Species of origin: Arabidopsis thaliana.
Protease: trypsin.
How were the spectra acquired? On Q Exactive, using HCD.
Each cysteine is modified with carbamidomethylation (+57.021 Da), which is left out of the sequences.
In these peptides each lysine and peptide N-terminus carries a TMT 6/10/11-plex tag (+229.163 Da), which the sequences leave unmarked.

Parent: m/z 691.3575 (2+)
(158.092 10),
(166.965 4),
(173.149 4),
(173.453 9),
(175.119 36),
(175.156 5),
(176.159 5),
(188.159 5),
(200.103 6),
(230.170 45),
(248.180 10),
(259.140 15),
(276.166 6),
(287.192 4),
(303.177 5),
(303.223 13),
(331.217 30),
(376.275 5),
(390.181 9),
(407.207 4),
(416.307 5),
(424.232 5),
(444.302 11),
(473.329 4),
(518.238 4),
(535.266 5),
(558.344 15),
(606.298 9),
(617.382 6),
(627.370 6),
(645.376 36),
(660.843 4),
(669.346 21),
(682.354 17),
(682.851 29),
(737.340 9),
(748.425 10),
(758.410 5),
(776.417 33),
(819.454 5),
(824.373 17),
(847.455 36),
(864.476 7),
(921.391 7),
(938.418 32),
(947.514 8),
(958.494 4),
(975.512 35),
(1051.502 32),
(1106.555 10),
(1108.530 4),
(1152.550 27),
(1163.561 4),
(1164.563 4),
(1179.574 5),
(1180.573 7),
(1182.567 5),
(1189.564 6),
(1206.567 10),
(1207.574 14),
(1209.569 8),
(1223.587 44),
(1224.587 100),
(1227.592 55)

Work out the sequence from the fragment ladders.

For precursor m/z 691.3575 and charge 2+: neutral mass 1380.700 Da.

y series, read from the C-terminus, beginning at water plus a proton (19.018):
y1 175.119: +156.101 = R
y2 276.166: +101.047 = T
y3 407.207: +131.041 = M
y4 535.266: +128.059 = Q
y5 606.298: +71.032 = A
y6 737.340: +131.042 = M
y7 824.373: +87.033 = S
y8 938.418: +114.045 = N
y9 1051.502: +113.084 = L/I
From the final y ion to the full peptide (MH+): 330.21 = T with the terminal +229.16

Reading from the N-terminal end, the b series starts at a proton (1.007):
b1 331.217: +330.210 = T with the terminal +229.16
b2 444.302: +113.085 = L/I
b3 558.344: +114.042 = N
b4 645.376: +87.032 = S
b5 776.417: +131.041 = M
b6 847.455: +71.038 = A
b7 975.512: +128.057 = Q
b8 1106.555: +131.043 = M
MH+ less water exceeds the last b ion by 257.14, corresponding to a gap that may be R + T (this step gives no order)

Peptide matched to the spectrum: TINSMAQMTR, computed mass 1380.706 Da. The ladders do not distinguish L from I.

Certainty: secure
What each peak is: 158.092 (y1-NH3), 175.119 (y1), 200.103 (internal AQ), 230.170 (whole tag), 259.140 (y2-NH3), 276.166 (y2), 303.223 (a1), 331.217 (b1), 390.181 (y3-NH3), 407.207 (y3), 416.307 (a2), 444.302 (b2), 518.238 (y4-NH3), 535.266 (y4), 558.344 (b3), 606.298 (y5), 617.382 (a4), 627.370 (b4-H2O), 645.376 (b4), 682.354 (prec-H2O^2+), 682.851 (prec-NH3^2+), 737.340 (y6), 748.425 (a5), 758.410 (b5-H2O), 776.417 (b5), 819.454 (a6), 824.373 (y7), 847.455 (b6), 921.391 (y8-NH3), 938.418 (y8), 947.514 (a7), 958.494 (b7-NH3), 975.512 (b7), 1051.502 (y9), 1106.555 (b8)